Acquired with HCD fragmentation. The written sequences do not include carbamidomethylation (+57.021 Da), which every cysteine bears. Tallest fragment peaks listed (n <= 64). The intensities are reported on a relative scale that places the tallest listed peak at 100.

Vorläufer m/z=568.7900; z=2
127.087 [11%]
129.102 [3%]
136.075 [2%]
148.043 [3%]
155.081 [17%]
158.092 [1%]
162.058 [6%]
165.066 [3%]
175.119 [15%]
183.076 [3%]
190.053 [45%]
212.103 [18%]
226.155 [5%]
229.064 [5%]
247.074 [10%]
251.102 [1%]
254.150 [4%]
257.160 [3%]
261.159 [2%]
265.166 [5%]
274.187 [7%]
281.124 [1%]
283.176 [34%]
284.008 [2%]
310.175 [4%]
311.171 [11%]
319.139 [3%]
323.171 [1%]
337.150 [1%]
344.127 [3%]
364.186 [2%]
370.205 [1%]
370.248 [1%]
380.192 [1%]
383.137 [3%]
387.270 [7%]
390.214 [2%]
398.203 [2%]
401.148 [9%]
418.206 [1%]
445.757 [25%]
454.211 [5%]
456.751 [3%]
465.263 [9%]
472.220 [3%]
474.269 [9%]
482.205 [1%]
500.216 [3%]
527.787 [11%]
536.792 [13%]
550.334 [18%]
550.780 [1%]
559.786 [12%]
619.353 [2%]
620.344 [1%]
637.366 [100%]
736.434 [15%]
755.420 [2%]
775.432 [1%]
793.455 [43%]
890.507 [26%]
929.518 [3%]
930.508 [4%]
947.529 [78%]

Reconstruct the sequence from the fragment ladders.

Neutral precursor mass: 1135.565 Da, from m/z 568.7900 at charge 2+.

Reading the y ions from the C-terminus, with water plus a proton (19.018) as the start:
y1 175.119: +156.101 = R
y2 274.187: +99.068 = V
y3 387.270: +113.083 = L/I
y4 550.334: +163.064 = Y
y5 637.366: +87.032 = S
y6 736.434: +99.068 = V
y7 793.455: +57.021 = G
y8 890.507: +97.052 = P
y9 947.529: +57.022 = G
MH+ exceeds the last y ion by 189.04, corresponding to M(+15.99) with the terminal +42.01

b series (read from the N-terminus; start 1.007, a proton):
b1 190.053: +189.046 = M(+15.99) with the terminal +42.01
b2 247.074: +57.021 = G
b3 344.127: +97.053 = P
b4 401.148: +57.021 = G
b5 500.216: +99.068 = V

Result: [Acetyl]-M[Oxidation]GPGVSYLVR, 1135.570 Da (calculated). Note that the steps do not separate L from I.

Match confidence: high, 99%
Ions assigned: 175.119 -> y1; 274.187 -> y2; 387.270 -> y3; 550.334 -> y4; 637.366 -> y5; 736.434 -> y6; 793.455 -> y7; 890.507 -> y8; 445.757 -> y8++; 947.529 -> y9; 474.269 -> y9++; 190.053 -> b1; 247.074 -> b2; 344.127 -> b3; 401.148 -> b4; 500.216 -> b5; 158.092 -> y1-NH3; 257.160 -> y2-NH3; 370.248 -> y3-NH3; 619.353 -> y5-H2O; 620.344 -> y5-NH3; 929.518 -> y9-H2O; 930.508 -> y9-NH3; 465.263 -> y9-H2O++; 183.076 -> b2-CH4SO; 229.064 -> b2-H2O; 337.150 -> b4-CH4SO; 383.137 -> b4-H2O; 482.205 -> b5-H2O; 162.058 -> a1; 472.220 -> a5; 536.792 -> prec-CH4SO++; 559.786 -> prec-H2O++; 127.087 -> int(GP-CO); 155.081 -> int(GP); 212.103 -> int(GPG); 251.102 -> int(SY); 254.150 -> int(PGV); 311.171 -> int(GPGV); 364.186 -> int(SYL); 136.075 -> imm Y